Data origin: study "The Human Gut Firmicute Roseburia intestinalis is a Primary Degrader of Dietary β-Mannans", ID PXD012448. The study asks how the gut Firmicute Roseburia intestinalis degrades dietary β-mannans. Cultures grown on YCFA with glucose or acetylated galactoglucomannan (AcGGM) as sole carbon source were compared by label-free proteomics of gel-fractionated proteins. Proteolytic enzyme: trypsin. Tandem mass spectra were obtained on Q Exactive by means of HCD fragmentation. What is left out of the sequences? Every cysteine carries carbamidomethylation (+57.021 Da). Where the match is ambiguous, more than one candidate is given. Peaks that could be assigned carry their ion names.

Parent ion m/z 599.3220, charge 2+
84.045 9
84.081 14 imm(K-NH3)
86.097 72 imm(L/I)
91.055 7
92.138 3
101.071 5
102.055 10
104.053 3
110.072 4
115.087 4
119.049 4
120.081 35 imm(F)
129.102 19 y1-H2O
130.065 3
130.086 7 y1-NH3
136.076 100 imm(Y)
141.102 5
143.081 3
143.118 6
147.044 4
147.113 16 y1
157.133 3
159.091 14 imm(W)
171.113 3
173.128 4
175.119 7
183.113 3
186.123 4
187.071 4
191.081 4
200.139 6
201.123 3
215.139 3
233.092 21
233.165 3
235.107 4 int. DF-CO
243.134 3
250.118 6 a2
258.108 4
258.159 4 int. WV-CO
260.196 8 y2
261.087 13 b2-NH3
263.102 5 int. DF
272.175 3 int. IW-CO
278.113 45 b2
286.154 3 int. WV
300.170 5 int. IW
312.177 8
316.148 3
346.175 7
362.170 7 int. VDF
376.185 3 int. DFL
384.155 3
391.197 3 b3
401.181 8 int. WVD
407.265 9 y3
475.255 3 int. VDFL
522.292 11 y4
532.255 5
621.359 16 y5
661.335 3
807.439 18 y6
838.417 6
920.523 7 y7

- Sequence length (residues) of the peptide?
  9 residues.

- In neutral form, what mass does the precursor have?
  1196.629 Da = 2 × (m/z − 1.00728).

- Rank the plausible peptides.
  #1 YNIWVDFLK - near certain

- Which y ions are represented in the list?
  y1, y2, y3, y4, y5, y6 and y7.